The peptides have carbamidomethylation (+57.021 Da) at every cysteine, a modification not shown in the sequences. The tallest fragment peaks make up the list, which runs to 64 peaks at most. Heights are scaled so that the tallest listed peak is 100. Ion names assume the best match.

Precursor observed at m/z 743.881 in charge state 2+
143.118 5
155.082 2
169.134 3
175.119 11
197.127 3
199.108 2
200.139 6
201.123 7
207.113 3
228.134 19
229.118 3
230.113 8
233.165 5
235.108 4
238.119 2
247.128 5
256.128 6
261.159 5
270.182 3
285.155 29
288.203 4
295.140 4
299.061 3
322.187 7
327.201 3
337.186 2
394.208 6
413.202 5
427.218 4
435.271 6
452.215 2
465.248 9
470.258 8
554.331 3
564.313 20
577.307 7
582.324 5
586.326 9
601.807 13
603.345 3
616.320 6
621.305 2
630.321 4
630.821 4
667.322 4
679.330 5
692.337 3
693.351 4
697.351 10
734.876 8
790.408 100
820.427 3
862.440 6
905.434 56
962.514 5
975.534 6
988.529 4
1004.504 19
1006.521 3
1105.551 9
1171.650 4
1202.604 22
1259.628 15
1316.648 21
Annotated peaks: y(1) +R at 175.119, y(2) +F at 322.187, y(3) +L at 435.271, y(4) +E at 564.313, y(5) +E at 693.351, y(6) +P at 790.408, y(7) +D at 905.434, y(8) +V at 1004.504, y(9) +T at 1105.551, y(10) +P at 1202.604, y(10)²⁺ at 601.807, y(11) +G at 1259.628, y(11)²⁺ at 630.321, y(12) +G at 1316.648, b(2) +[+42.0106]-KG at 228.134, b(3) +G at 285.155, b(6) +PTV at 582.324, b(7) +D at 697.351, b(5)-H2O at 465.248, a(1) at 143.118, a(2) at 200.139, a(6) at 554.331, prec-H2O²⁺ at 734.876, int(GP) at 155.082, int(PT) at 199.108, int(TV) at 201.123, int(LF-CO) at 233.165, int(GPT-H2O) at 238.119, int(GPT) at 256.128, int(LF) at 261.159, int(PTVD) at 413.202, y(11)²⁺ iso1 at 630.821
Peptide call: [+42.0106]-KGGPTVDPEELFR [0.95]
Molecular formula: C66H103N17O22; Intensity explained: 76%; Organism: Homo sapiens; Neutral mass: 1485.747 Da; Order taken from the database: none

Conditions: Taxonomy: Homo sapiens. Conditions of this sample: run type: fraction series; strain: Jurkat; material: cell lysate; extract: ubiquitinated peptides (COFRADIC enrichment); method: Q Exactive. Ions fragmented via HCD.